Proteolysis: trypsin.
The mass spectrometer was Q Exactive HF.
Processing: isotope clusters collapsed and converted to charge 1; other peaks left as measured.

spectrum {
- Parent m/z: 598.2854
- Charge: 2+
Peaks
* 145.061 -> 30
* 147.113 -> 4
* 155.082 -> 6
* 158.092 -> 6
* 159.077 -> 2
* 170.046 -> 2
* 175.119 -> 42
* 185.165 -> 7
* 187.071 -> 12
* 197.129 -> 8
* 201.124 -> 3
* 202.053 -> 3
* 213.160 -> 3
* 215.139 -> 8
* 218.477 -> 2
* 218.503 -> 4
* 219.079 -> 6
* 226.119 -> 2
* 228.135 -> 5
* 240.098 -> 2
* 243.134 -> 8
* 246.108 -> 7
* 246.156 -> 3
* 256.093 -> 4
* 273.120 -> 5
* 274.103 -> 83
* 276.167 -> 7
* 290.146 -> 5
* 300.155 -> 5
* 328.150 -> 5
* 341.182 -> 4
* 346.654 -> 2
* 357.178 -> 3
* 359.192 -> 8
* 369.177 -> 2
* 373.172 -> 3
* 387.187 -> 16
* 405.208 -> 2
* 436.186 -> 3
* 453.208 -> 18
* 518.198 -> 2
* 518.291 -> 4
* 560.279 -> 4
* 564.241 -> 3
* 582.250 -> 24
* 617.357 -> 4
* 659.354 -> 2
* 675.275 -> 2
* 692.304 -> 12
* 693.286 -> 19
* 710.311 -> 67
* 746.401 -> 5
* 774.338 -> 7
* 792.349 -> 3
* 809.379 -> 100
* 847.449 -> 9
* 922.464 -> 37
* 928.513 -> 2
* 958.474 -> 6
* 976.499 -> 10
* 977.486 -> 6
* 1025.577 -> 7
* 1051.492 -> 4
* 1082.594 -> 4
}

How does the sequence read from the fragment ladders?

In neutral form, the 2+ precursor at m/z 598.2854 has a mass of 1194.556 Da.

y fragments, read from the C-terminus, starting with one water and one proton (19.018):
y1 175.119: +156.101 = R
y2 290.146: +115.027 = D
y3 453.208: +163.062 = Y
y4 582.250: +129.042 = E
y5 710.311: +128.061 = Q
y6 809.379: +99.068 = V
y7 922.464: +113.085 = L/I
The whole peptide (MH+) lies 273.10 above the last y ion, matching perhaps S + W (order unknown)

b ladder from the N-terminus, baseline proton = 1.007:
b2 145.061: +144.054 = perhaps G + S (order unknown)
b3 274.103: +129.042 = E
b4 387.187: +113.084 = L/I

Together the steps give {144.054}ELVQEYDR, with each open stretch written as its mass. L stands for leucine or isoleucine, which have the same mass.

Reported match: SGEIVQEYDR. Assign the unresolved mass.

144.054: SG, 144.053 by calculation
Total: 1194.552 Da calculated, 1194.556 Da from the precursor.

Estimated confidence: 0.99
Ions assigned: 145.061 b2, 158.092 y1-17, 159.077 GE-28 internal, 175.119 y1, 185.165 IV-28 internal, 187.071 GE internal, 213.160 IV internal, 215.139 EI-28 internal, 228.135 VQ internal, 243.134 EI internal, 246.108 a3, 256.093 b3-18, 273.120 y2-17, 274.103 b3, 290.146 y2, 300.155 GEI internal, 346.654 y5-18(2+), 357.178 VQE internal, 359.192 a4, 369.177 b4-18, 387.187 b4, 436.186 y3-17, 453.208 y3, 564.241 y4-18, 582.250 y4, 692.304 y5-18, 693.286 y5-17, 710.311 y5, 792.349 y6-17, 809.379 y6, 922.464 y7